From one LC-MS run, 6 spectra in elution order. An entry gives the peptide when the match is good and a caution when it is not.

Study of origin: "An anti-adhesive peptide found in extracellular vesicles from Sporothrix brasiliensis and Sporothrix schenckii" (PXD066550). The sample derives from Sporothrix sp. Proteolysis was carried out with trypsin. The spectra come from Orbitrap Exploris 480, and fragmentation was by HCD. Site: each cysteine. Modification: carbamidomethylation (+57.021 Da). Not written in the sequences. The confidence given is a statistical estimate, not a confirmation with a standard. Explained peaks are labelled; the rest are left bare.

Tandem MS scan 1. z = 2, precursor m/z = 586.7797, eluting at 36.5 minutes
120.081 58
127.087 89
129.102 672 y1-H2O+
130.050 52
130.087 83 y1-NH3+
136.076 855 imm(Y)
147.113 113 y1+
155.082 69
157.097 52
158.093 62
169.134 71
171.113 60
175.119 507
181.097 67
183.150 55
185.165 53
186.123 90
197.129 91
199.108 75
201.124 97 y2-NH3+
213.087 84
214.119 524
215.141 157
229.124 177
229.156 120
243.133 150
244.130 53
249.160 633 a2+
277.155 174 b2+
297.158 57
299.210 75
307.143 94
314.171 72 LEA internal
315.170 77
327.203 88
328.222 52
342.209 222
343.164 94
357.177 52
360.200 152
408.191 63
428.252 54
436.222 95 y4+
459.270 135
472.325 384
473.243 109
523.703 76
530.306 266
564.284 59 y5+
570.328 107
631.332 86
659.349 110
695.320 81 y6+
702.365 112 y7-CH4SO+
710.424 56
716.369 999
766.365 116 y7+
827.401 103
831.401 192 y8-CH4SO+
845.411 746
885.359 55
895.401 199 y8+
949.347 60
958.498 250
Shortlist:
1. YLEAMQAM(+15.99)AK with an M+1 precursor, 0.90
Calculated mass: 1170.5413 Da
Measured neutral mass: 1171.545 Da (M+1 peak)
Order not fixed by the main ion series: Y1-L2, A7-A9

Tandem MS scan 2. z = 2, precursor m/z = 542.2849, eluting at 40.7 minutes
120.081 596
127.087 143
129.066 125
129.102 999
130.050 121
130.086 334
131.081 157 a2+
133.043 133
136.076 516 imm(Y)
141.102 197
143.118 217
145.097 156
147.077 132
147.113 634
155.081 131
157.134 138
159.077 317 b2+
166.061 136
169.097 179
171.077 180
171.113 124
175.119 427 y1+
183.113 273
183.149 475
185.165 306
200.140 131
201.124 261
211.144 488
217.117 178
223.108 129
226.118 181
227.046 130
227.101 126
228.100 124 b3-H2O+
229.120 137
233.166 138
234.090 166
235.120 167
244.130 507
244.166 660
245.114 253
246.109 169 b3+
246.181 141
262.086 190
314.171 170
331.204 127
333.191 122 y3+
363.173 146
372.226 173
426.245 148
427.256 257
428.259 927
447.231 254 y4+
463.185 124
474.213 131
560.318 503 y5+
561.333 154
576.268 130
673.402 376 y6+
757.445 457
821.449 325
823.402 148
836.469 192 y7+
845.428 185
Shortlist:
1. TGSYLLNASR with an M+2 precursor, 0.90
Calculated mass: 1080.5564 Da
Measured neutral mass: 1082.555 Da (M+2 peak)
Order not fixed by the main ion series: T1-G2, A8-S9

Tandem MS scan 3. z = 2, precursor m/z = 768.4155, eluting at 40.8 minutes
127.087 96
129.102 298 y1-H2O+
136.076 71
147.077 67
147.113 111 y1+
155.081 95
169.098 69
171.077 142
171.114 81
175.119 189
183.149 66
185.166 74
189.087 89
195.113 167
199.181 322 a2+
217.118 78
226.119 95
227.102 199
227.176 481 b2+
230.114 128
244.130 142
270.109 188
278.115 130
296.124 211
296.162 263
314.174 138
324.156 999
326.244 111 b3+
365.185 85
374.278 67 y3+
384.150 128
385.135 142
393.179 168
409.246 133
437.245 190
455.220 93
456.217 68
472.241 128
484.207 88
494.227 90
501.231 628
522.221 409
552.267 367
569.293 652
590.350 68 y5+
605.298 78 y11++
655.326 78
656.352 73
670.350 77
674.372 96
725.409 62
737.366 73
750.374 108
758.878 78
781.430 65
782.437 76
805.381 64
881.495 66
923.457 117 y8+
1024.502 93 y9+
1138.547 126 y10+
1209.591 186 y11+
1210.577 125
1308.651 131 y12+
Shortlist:
1. ILVANTSMDTDKVK with an M+1 precursor, 0.99
Calculated mass: 1533.8072 Da
Measured neutral mass: 1534.816 Da (M+1 peak)
Order not fixed by the main ion series: S7-D9, T10-D11, K12-V13

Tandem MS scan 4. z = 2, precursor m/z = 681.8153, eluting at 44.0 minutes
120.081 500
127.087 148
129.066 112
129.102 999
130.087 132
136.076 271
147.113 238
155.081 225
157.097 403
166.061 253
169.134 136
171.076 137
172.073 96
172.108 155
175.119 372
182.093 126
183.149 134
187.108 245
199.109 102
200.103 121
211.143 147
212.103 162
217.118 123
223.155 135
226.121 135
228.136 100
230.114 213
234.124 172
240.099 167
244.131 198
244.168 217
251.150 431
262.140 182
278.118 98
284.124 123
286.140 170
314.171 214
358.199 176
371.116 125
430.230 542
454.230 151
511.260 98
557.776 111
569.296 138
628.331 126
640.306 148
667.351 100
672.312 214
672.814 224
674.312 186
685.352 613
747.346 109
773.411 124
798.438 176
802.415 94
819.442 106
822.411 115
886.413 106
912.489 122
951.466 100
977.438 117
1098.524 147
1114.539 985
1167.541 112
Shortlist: not identified
Measured neutral mass: 1361.616 Da

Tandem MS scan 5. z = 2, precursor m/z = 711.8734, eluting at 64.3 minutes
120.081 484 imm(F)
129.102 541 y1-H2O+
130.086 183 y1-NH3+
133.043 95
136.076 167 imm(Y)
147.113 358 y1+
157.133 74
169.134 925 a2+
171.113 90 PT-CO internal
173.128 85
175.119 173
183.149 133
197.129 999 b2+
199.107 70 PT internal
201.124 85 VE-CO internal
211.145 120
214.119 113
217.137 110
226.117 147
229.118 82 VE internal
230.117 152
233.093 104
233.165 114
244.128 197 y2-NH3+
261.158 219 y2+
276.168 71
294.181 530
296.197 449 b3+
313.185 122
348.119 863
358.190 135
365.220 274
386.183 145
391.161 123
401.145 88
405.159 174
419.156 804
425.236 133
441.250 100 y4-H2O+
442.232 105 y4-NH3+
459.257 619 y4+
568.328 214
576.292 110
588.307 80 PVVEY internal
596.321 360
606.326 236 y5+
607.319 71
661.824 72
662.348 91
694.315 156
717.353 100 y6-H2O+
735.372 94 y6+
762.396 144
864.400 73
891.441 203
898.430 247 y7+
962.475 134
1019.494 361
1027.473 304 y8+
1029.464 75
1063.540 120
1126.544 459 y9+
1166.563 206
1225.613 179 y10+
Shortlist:
1. VPVVEYEFPTNK with an M+1 precursor, 0.99
Calculated mass: 1420.7238 Da
Measured neutral mass: 1421.732 Da (M+1 peak)
Order not fixed by the main ion series: V1-P2, P9-T10

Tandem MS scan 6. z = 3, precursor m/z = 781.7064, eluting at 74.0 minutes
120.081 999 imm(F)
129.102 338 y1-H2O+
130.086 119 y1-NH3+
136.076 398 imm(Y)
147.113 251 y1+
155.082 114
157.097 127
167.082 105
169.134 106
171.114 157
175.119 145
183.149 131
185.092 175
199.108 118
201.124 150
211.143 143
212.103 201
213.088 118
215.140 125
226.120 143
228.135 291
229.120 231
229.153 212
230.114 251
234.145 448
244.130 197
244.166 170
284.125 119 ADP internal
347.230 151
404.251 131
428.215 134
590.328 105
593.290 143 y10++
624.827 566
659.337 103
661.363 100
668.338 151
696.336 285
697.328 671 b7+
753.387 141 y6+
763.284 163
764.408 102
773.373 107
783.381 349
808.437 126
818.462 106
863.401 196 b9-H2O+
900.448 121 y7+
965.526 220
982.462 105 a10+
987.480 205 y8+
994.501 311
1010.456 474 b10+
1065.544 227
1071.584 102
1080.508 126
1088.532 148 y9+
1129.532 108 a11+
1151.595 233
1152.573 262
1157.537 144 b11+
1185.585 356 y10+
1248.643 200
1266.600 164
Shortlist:
1. RPAADADPSEFPTSFDYNTLK with an M+1 precursor, 0.90
Calculated mass: 2341.0863 Da
Measured neutral mass: 2342.097 Da (M+1 peak)
Order not fixed by the main ion series: R1-D7, P8-E10, D16-L20